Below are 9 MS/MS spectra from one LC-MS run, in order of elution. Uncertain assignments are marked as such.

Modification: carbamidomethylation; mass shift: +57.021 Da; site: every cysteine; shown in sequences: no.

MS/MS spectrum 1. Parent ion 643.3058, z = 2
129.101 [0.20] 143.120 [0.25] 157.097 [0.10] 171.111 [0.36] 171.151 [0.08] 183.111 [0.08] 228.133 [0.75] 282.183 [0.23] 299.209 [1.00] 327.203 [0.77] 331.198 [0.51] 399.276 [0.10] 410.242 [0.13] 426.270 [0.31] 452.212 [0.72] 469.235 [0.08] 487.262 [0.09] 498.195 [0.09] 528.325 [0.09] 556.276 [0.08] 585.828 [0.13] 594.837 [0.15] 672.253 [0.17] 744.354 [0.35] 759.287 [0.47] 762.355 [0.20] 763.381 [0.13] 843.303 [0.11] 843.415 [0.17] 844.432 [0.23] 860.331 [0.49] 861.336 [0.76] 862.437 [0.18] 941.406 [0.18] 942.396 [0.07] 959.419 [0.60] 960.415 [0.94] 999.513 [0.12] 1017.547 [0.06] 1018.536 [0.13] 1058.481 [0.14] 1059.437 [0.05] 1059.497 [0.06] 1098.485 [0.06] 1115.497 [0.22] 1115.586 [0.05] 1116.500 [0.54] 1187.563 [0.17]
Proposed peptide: VAGVVTSSSS(+79.97)PSK
Confidence in the match: high, 90%
Ion assignments:
129.101	y1-18
143.120	a2
157.097	int. GV
171.111	b2
228.133	b3
299.209	a4
327.203	b4
331.198	y3
426.270	b5
498.195	y4
672.253	y6
759.287	y7
762.355	y8-98
843.303	y8-17
860.331	y8
941.406	y9-18
942.396	y9-17
959.419	y9
1058.481	y10
1098.485	y11-17
1115.497	y11

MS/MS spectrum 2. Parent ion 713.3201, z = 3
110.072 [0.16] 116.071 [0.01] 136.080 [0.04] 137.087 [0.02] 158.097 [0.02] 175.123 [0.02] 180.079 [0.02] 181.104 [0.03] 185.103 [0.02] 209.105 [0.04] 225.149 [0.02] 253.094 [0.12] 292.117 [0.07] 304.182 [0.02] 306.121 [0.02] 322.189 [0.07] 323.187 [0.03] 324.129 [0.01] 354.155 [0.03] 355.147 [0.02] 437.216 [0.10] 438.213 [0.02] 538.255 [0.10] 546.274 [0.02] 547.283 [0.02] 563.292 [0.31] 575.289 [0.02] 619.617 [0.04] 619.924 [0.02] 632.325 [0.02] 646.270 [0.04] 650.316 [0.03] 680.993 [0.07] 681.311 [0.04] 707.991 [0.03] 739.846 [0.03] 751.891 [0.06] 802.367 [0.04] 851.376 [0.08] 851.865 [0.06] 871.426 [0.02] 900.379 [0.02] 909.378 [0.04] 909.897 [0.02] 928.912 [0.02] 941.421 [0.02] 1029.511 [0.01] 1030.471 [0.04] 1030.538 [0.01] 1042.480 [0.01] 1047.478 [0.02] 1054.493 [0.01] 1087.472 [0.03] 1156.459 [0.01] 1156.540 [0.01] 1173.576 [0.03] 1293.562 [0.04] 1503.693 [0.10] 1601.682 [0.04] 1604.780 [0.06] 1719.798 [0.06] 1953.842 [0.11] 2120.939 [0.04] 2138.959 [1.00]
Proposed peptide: LAHDTPY(+79.97)GRPANDSPYQR
Confidence in the match: moderate, 70%
Other possibilities: LAHDT(+79.97)PYGRPANDSPYQR, very low, 15%; LAHDTPYGRPANDS(+79.97)PYQR, very low, 5%
These differ only in where the modification sits.
Ion assignments for the first candidate:
110.072	immonium H
304.182	b3-18
322.189	b3
324.129	int. AHD
437.216	b4
538.255	b5
546.274	y4-17
563.292	y4
632.325	y5-18
650.316	y5
851.376	y14^2
900.379	y15-17^2
909.378	b16-18^2
1030.471	y9-17
1047.478	y9
1953.842	y16

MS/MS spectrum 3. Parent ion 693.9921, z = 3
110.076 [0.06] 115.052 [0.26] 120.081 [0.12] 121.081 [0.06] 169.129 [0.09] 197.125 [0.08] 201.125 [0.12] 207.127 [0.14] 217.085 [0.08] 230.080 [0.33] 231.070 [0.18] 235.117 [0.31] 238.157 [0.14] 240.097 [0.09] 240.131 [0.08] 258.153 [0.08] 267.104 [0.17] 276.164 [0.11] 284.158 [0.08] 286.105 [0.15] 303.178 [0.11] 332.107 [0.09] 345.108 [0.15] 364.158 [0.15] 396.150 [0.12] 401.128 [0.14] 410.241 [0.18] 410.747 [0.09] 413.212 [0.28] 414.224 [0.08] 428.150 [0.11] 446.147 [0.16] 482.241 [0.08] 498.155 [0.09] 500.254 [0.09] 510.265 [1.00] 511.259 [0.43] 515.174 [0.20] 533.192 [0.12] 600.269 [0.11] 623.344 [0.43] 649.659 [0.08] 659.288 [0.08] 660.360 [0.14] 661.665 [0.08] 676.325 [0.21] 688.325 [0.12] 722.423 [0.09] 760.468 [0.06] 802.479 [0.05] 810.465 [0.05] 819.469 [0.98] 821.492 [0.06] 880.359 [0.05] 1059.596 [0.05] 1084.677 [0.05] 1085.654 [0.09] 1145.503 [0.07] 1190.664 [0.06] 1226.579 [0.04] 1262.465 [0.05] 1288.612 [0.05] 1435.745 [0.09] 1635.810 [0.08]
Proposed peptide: GGDDTSIFSTS(+79.97)LPVLPHEK
Confidence in the match: very low, 30%
Other possibilities: GGDDTSIFS(+79.97)TSLPVLPHEK, very low, 30%; GGDDTSIFST(+79.97)SLPVLPHEK, very low, 25%; GGDDTS(+79.97)IFSTSLPVLPHEK, very low, 5%
These differ only in where the modification sits.
Ion assignments for the first candidate:
115.052	b2
120.081	immonium F
230.080	b3
235.117	int. PH
303.178	y5-18^2
332.107	int. DDT
345.108	b4
410.241	y7^2
413.212	y3
446.147	b5
510.265	y4
515.174	b6-18
533.192	b6
623.344	y5
688.325	prec-17^3
722.423	y6
819.469	y7
880.359	b9

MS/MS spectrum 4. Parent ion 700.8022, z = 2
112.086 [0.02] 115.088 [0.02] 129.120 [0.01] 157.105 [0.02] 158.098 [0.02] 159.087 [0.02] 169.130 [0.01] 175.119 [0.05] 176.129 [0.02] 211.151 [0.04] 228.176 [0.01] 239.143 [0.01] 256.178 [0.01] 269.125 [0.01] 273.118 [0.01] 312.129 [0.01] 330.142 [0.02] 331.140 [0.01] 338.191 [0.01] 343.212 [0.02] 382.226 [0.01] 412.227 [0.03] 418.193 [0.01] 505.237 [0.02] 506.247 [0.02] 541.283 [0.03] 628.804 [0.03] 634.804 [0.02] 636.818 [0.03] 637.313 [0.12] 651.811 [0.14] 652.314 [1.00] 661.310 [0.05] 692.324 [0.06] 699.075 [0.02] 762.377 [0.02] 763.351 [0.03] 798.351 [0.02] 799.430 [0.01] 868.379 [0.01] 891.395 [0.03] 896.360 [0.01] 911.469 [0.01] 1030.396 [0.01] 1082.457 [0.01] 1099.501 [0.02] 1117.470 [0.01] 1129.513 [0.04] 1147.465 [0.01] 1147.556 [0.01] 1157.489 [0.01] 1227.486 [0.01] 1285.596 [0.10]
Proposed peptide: RVSS(+79.97)EAWSAGDR
Confidence in the match: high, 90%
Other possibilities: RVS(+79.97)SEAWSAGDR, very low, 5%
These differ only in where the modification sits.
Ion assignments for the first candidate:
112.086	immonium R-17
175.119	y1
256.178	b2
273.118	y2-17
330.142	y3-17
343.212	b3
412.227	b4-98
505.237	y5
651.811	prec-98^2
891.395	y8
896.360	b7

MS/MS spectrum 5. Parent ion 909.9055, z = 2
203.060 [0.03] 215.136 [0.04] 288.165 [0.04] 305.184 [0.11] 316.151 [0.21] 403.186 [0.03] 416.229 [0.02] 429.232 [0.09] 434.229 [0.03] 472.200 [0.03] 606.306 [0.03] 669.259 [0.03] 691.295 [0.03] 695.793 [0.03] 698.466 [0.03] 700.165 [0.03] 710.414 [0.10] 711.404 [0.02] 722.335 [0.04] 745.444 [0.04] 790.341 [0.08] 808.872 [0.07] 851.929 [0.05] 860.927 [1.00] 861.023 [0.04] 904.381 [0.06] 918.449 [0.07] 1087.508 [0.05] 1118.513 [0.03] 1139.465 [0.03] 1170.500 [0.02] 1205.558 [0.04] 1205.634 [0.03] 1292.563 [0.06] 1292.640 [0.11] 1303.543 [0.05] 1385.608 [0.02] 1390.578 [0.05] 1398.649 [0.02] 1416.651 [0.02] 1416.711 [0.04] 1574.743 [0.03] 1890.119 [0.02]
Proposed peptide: SDLISSEAKS(+79.97)DTAEASK
Confidence in the match: high, 90%
Other possibilities: SDLISS(+79.97)EAKSDTAEASK, very low, 5%
These differ only in where the modification sits.
Ion assignments for the first candidate:
305.184	y3
316.151	b3
429.232	b4
434.229	y4
606.306	y6
695.793	y13^2
808.872	y15^2
860.927	prec-98^2
918.449	y9-98
1118.513	y11-98
1205.558	y12-98
1303.543	y12
1385.608	b13
1390.578	y13
1416.651	b14-98
1574.743	b16-98

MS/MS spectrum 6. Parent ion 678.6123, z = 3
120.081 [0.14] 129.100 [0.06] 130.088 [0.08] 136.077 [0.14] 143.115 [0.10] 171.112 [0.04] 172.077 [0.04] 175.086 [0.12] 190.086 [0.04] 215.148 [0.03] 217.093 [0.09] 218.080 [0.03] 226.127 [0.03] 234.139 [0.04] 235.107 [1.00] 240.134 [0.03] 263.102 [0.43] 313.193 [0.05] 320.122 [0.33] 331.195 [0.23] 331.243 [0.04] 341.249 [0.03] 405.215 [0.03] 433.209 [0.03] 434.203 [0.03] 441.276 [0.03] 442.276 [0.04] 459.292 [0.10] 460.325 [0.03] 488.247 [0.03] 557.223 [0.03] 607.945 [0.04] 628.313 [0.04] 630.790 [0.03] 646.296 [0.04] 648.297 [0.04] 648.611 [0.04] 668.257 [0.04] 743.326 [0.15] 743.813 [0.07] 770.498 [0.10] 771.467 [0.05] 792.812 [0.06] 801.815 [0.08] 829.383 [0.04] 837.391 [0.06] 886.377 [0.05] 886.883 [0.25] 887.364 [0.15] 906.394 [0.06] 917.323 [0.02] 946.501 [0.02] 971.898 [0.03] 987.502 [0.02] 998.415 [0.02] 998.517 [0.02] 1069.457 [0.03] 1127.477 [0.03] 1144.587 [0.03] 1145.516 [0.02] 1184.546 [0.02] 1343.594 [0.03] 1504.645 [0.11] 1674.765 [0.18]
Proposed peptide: DFGLEDDES(+79.97)DKEDKPSK
Confidence in the match: high, 90%
Ion assignments:
120.081	immonium F
130.088	y1-17
171.112	int. GL
235.107	a2
263.102	b2
313.193	y3-18
320.122	b3
331.195	y3
405.215	a4
433.209	b4
441.276	y4-18
459.292	y4
792.812	y13-17^2
837.391	y15-98^2
886.377	y15^2
946.501	y8

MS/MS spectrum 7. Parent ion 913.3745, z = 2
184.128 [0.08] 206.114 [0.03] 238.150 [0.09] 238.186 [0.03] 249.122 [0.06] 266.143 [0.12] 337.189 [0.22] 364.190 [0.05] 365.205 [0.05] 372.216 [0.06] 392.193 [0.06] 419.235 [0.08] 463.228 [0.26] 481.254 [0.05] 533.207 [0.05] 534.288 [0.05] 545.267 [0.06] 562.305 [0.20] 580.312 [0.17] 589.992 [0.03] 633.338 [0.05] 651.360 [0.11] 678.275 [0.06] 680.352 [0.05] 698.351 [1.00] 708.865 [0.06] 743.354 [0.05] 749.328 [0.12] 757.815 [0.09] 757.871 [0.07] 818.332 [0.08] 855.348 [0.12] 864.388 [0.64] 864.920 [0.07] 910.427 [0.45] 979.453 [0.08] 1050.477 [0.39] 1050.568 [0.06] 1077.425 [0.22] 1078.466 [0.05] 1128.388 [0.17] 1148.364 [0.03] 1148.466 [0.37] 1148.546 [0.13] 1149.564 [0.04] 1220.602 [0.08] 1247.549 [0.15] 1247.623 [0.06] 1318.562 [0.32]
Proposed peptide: GSS(+79.97)PVAVAS(+79.97)PDPGGDAGPK
Confidence in the match: moderate, 75%
Other possibilities: GS(+79.97)SPVAVAS(+79.97)PDPGGDAGPK, very low, 15%
These differ only in where the modification sits.
Ion assignments for the first candidate:
580.312	b7-98
678.275	b7
698.351	y8
708.865	y16-98^2
749.328	b8
818.332	b9-98
864.388	prec-98^2
910.427	y10
979.453	y11-98
1050.477	y12-98
1077.425	y11
1128.388	b11
1148.466	y12
1149.564	y13-98
1220.602	y14-98
1247.549	y13
1318.562	y14

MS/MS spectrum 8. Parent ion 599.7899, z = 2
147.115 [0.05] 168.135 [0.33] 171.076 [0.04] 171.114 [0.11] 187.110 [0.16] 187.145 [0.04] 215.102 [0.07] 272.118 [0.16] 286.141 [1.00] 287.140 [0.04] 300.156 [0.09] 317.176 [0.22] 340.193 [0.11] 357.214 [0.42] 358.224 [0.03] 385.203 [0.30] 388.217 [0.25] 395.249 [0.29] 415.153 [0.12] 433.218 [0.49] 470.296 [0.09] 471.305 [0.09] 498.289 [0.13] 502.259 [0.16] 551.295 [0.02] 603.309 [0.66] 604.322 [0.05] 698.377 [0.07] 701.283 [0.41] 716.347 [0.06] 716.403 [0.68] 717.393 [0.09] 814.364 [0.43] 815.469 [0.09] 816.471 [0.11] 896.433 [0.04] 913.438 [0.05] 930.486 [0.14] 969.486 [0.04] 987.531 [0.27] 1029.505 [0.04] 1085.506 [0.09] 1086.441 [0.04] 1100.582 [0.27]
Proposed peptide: LGDVLTNAST(+79.97)K
Confidence in the match: low, 60%
Other possibilities: LGDVLTNAS(+79.97)TK, low, 40%
These differ only in where the modification sits.
Ion assignments for the first candidate:
147.115	y1
171.114	b2
215.102	int. DV
286.141	b3
317.176	y3-98
357.214	a4
385.203	b4
388.217	y4-98
415.153	y3
470.296	a5
498.289	b5
502.259	y5-98
603.309	y6-98
701.283	y6
716.403	y7-98
814.364	y7
815.469	y8-98
913.438	y8
930.486	y9-98
1085.506	y10

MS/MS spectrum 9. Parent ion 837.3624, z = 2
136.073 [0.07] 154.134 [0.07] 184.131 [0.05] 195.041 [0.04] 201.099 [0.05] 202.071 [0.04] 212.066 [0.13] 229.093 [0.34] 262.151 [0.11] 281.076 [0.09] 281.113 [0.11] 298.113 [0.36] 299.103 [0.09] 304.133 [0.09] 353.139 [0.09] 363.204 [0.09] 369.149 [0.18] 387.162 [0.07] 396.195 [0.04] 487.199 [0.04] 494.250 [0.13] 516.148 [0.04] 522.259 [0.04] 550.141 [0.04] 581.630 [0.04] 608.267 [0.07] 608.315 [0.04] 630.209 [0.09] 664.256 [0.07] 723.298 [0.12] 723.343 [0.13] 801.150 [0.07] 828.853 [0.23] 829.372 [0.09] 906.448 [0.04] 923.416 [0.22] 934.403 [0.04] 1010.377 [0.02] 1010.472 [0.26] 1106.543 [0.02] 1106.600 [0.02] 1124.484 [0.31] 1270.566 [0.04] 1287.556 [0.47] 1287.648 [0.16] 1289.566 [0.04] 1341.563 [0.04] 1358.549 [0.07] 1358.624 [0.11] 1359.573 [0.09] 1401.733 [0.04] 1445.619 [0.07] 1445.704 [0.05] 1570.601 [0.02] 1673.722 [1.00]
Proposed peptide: NNSAYNSSIDNMTSR
Confidence in the match: very high, 99%
Ion assignments:
136.073	immonium Y
201.099	a2
212.066	b2-17
229.093	b2
262.151	y2
298.113	b3-18
299.103	b3-17
363.204	y3
369.149	b4-18
387.162	b4
664.256	b6
723.298	y6
828.853	prec-17^2
923.416	y8
934.403	b9-17
1010.472	y9
1124.484	y10
1287.556	y11
1341.563	y12-17
1358.624	y12
1445.619	y13
1673.722	prec

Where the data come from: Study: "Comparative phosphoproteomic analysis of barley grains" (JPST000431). The sample: organism: Hordeum vulgare; material: seed embryo; extract: phosphopeptide enrichment (HAMMOC). The protease here was trypsin. Acquired on TripleTOF 5600.